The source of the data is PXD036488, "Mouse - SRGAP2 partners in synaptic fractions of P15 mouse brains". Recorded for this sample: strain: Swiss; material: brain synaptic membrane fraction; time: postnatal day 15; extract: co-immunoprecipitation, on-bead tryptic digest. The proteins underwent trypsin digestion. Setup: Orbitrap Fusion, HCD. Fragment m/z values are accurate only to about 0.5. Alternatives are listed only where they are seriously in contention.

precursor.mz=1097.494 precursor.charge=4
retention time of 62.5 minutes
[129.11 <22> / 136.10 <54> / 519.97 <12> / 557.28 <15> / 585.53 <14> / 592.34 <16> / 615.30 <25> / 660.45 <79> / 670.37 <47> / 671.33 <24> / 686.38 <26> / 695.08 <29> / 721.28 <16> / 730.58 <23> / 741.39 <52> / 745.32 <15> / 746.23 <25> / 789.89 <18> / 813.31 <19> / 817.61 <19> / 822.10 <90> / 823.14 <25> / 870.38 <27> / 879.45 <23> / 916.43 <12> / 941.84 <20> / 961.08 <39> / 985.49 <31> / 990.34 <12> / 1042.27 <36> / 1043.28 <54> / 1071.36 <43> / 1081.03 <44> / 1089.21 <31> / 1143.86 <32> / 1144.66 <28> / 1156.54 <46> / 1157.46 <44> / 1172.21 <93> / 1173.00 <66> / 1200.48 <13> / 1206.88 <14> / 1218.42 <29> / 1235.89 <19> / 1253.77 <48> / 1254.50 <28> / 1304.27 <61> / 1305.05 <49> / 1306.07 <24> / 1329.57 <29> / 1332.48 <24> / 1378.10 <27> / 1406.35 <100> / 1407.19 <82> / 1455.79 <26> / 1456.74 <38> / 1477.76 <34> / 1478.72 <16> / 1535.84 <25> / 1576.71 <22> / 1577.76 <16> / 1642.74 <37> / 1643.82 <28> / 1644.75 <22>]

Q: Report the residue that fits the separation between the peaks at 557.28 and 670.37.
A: Difference 113.09, in line with leucine or isoleucine (L/I) (residue mass 113.08).

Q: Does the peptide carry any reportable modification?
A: The answer is no.

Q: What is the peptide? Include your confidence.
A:
  RLSEALAEDGNYSAVGFTYGSDYYDPSEPTEEEEPSKQR [99%]

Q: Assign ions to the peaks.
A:
- y5, 615.30
- y11, 1329.57
- y14, 1642.74
- y14^2+, 822.10
- y15^2+, 879.45
- y16^2+, 961.08
- y19^2+, 1143.86
- y20^2+, 1172.21
- y21^2+, 1253.77
- y22^2+, 1304.27
- y24^2+, 1406.35
- y25^2+, 1455.79
- b5, 557.28
- b6, 670.37
- b7, 741.39
- b8, 870.38
- b9, 985.49
- b11, 1156.54
- b12^2+, 660.45
- b14, 1477.76
- b15, 1576.71
- b16^2+, 817.61
- a1, 129.11
- imm(Y), 136.10
- b6 13C, 671.33
- b14 13C, 1478.72
- b15 13C, 1577.76
- y14 13C, 1643.82

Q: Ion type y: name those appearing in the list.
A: y5, y11, y14, y15, y16, y19, y20, y21, y22, y24 and y25.

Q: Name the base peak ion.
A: At m/z 1406.35: y24^2+, corresponding to the last 24 residues (GFTYGSDYYDPSEPTEEEEPSKQR), charge 2+.

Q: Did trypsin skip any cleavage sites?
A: Number missed: 2, directly after R1 and K37.

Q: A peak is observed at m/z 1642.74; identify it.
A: That's y14 at m/z 1642.74, in other words the last 14 residues (PSEPTEEEEPSKQR), charge 1+.